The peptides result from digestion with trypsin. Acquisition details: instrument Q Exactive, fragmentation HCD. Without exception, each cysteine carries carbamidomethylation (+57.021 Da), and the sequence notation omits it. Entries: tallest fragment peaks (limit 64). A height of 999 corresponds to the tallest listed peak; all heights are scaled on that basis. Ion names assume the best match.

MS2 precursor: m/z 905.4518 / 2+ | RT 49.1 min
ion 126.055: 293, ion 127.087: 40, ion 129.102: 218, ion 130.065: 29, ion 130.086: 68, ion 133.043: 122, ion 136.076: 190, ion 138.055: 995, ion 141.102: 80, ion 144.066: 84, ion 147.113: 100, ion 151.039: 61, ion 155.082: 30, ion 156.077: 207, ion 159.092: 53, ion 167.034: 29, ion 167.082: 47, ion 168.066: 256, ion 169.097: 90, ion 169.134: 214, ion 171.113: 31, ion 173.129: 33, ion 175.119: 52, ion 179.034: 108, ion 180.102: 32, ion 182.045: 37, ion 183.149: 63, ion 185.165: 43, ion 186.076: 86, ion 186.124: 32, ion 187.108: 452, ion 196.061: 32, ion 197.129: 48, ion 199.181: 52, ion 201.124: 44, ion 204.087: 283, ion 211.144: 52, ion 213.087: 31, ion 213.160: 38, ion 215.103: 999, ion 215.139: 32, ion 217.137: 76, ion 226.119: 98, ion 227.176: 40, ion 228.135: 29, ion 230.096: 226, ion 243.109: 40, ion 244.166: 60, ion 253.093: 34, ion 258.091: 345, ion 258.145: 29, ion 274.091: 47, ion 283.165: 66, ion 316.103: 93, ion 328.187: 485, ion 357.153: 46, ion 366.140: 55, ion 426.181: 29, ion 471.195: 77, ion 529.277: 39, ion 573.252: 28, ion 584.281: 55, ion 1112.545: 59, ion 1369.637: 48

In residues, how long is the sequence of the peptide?
Length: 17 residues.

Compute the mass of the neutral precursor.
The m/z less the proton mass (1.00728), all multiplied by 2, is 1808.889 Da.

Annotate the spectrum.
- 133.043: imm. C(cam)
- 156.077: y1
- 187.108: a2
- 215.103: b2
- 243.109: y2
- 328.187: b3
- 357.153: y4
- 426.181: int(PCPA)
- 471.195: y5
- 529.277: int(PAFNV)
- 573.252: int(PCPAF)
- 584.281: y6
- 1112.545: y11
- 1369.637: y13

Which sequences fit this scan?
1. DVILPCPAFNVINGGSH, almost certain